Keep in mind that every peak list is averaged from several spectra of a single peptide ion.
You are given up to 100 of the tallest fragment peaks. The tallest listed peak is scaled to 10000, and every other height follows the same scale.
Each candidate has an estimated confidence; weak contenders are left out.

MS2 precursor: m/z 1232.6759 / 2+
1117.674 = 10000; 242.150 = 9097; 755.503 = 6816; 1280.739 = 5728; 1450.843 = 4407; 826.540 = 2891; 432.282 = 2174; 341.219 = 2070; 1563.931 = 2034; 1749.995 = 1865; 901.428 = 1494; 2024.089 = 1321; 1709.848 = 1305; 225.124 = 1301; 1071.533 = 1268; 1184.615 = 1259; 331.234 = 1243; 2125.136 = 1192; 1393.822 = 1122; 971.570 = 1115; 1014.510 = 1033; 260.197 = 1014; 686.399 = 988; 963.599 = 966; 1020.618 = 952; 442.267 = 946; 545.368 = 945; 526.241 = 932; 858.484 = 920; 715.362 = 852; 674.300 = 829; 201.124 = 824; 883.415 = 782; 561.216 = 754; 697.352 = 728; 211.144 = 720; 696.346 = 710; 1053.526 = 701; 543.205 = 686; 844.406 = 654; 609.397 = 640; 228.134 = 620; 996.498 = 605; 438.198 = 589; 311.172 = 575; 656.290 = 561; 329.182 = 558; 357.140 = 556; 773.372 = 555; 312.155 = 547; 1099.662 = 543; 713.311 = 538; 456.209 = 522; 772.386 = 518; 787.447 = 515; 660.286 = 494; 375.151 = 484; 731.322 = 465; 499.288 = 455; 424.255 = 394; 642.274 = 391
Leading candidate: IQVTGSEGELGIYPGHAPLLTAIK
Confidence in the match: very strong, 99%
Also possible: none found
Modifications: none | Theoretical neutral mass: 2463.3373 Da | Intensity explained: 82% | Protein's organism: Escherichia coli | Residues whose order the peaks leave open: I1-Q2, S6-E7, P18-L19, I23-K24
Peaks accounted for: 260.197 [y2], 331.234 [y3], 432.282 [y4], 545.368 [y5], 755.503 [y7], 826.540 [y8], 963.599 [y9], 1020.618 [y10], 1117.674 [y11], 1280.739 [y12], 1393.822 [y13], 1450.843 [y14], 1563.931 [y15], 1749.995 [y17], 242.150 [b2], 341.219 [b3], 442.267 [b4], 499.288 [b5], 715.362 [b7], 772.386 [b8], 901.428 [b9], 1014.510 [b10], 1071.533 [b11], 1184.615 [b12], 1709.848 [b17], 1099.662 [y11-H2O], 225.124 [b2-NH3], 424.255 [b4-H2O], 697.352 [b7-H2O], 883.415 [b9-H2O], 996.498 [b10-H2O], 1053.526 [b11-H2O], 201.124 [VT internal], 211.144 [PL internal], 228.134 [QV internal], 311.172 [QVT-H2O internal], 329.182 [QVT internal], 375.151 [TGSE internal], 609.397 [PLLTAI internal]

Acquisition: Species: Escherichia coli. Fragmentation: HCD.